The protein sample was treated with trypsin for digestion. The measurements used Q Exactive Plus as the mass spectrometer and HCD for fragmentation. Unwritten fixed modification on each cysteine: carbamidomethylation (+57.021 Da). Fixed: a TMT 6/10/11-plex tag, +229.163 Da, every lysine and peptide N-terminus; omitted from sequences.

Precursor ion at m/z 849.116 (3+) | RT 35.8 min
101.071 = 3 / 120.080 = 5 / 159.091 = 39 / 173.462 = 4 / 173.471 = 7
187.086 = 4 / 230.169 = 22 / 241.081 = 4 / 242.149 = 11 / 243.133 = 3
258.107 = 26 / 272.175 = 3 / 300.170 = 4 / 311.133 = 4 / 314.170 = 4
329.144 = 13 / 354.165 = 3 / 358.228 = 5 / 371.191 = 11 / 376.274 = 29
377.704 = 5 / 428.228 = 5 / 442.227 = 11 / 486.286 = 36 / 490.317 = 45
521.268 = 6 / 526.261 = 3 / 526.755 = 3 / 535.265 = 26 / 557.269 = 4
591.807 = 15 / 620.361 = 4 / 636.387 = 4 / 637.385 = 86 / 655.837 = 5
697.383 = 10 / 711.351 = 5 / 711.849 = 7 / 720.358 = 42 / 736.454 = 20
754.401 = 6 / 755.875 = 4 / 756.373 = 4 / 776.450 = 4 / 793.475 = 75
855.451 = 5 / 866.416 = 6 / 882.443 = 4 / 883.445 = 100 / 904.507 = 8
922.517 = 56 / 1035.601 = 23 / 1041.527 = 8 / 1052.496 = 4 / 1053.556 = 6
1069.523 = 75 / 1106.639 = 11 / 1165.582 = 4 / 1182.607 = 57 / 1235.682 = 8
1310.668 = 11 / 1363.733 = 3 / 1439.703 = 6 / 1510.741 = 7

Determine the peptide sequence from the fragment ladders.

Precursor: m/z 849.116; charge: 3+; neutral mass: 2544.326 Da.

y series, C-terminal end first, starting from the mass of water plus a proton (19.018):
y1 376.274: +357.256 = K(+229.16)
y2 490.317: +114.043 = N
y3 637.385: +147.068 = F
y4 736.454: +99.069 = V
y5 793.475: +57.021 = G
y6 922.517: +129.042 = E
y7 1035.601: +113.084 = L/I
y8 1106.639: +71.038 = A
y9 1235.682: +129.043 = E
y10 1363.733: +128.051 = Q
Final y -> MH+: 1181.60 = a gap, left open

Here is the b series, read from the N-terminus and starting from a proton (1.007):
b1 358.228: +357.221 = Q with the terminal +229.16
b2 486.286: +128.058 = Q
b4 697.383: +211.097 = a gap that could be N + P
b5 754.401: +57.018 = G
b6 883.445: +129.044 = E
b7 1069.523: +186.078 = W
b8 1182.607: +113.084 = L/I
b9 1310.668: +128.061 = Q
b10 1439.703: +129.035 = E
b11 1510.741: +71.038 = A

Putting the steps together: QQ(211.097 Da)GEWLQEALEGVFNK. This is not a full sequence. Each L may be isoleucine.

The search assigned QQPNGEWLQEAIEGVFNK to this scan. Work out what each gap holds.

PN accounts for the 211.097 gap (calc. 211.096).
The whole peptide comes to 2544.338 Da, against 2544.326 measured.

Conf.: firm
Peak annotations: y1 +K = 376.274 | y2 +N = 490.317 | y3 +F = 637.385 | y4 +V = 736.454 | y5 +G = 793.475 | y6 +E = 922.517 | y7 +I = 1035.601 | y8 +A = 1106.639 | y9 +E = 1235.682 | y10 +Q = 1363.733 | b1 +Q = 358.228 | b2 +Q = 486.286 | b4 +PN = 697.383 | b5 +G = 754.401 | b6 +E = 883.445 | b7 +W = 1069.523 | b8 +L = 1182.607 | b9 +Q = 1310.668 | b10 +E = 1439.703 | b11 +A = 1510.741 | y3-NH3 = 620.361 | y5-NH3 = 776.450 | y6-H2O = 904.507 | b6-NH3 = 866.416 | b7-NH3 = 1052.496 | b8-NH3 = 1165.582 | a6 = 855.451 | a7 = 1041.527 | internal LQ = 242.149 | internal IE = 243.133 | internal QE = 258.107 | internal WL-CO = 272.175 | internal WL = 300.170 | internal QEA-H2O = 311.133 | internal EAI = 314.170 | internal QEA = 329.144 | internal LQE = 371.191 | internal WLQ = 428.228 | internal LQEA = 442.227 | internal EWLQ = 557.269 | Q immonium = 101.071 | F immonium = 120.080 | W immonium = 159.091 | whole tag = 230.169